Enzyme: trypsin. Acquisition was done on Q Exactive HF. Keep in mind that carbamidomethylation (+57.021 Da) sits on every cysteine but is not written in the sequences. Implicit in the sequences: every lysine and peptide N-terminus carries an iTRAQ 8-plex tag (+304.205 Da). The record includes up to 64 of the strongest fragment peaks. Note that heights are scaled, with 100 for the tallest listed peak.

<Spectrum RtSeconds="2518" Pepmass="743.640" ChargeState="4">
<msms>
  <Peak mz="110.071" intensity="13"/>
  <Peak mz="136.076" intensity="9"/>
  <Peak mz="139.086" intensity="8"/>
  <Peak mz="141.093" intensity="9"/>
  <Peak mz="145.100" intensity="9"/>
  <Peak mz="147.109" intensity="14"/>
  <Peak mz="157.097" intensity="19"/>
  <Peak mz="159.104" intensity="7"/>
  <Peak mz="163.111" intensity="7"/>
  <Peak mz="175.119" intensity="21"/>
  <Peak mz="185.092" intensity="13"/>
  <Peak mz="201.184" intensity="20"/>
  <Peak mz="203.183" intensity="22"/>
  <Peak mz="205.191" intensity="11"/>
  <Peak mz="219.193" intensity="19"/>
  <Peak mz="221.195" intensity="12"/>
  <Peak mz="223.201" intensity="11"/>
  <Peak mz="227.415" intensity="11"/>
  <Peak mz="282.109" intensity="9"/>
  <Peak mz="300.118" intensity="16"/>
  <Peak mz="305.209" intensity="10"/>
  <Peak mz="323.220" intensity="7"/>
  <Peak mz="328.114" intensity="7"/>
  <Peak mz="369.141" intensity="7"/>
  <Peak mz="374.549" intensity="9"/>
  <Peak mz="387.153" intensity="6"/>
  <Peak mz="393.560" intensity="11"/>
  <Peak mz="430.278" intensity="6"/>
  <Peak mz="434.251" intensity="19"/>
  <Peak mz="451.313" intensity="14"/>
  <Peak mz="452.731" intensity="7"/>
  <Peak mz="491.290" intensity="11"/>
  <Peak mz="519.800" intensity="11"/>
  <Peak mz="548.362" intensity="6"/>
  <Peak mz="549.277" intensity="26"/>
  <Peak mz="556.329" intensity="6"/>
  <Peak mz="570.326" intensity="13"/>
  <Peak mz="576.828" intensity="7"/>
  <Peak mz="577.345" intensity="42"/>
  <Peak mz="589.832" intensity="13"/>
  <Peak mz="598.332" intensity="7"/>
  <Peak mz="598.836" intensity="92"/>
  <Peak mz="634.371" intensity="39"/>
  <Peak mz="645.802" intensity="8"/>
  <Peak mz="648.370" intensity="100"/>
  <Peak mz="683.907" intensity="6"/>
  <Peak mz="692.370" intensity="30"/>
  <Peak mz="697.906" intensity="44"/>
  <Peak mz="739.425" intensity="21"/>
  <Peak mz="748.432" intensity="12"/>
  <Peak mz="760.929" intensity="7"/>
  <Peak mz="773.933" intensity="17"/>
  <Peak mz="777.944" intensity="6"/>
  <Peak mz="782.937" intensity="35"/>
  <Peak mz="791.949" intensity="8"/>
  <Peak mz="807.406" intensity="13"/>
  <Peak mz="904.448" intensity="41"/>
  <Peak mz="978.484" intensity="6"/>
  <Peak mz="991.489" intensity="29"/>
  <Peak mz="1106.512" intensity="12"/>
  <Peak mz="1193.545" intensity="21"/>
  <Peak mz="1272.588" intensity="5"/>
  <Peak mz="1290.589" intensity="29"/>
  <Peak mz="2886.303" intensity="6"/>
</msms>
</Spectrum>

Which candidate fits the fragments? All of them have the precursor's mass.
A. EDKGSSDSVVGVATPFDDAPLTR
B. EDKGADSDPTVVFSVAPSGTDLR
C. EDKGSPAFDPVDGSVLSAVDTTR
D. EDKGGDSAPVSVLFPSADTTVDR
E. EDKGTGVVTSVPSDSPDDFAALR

E (EDKGTGVVTSVPSDSPDDFAALR).

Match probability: 0.99
Interpreted peaks: GV internal (157.097), y1 (175.119), PS internal (185.092), PSD-H2O internal (282.109), PSD internal (300.118), cleaved tag (305.209), PDD internal (328.114), PSDS internal (387.153), y4 (430.278), b1 (434.251), y8++ (452.731), b3++ (491.290), b4++ (519.800), b2 (549.277), b5++ (570.326), y5 (577.345), b6-H2O++ (589.832), b6++ (598.836), y12++ (645.802), b7++ (648.370), y6 (692.370), b8++ (697.906), b9-H2O++ (739.425), b9++ (748.432), b10-H2O++ (782.937), b10++ (791.949), y7 (807.406), y8 (904.448), y9 (991.489), y10 (1106.512), y11 (1193.545), y12-H2O (1272.588), y12 (1290.589)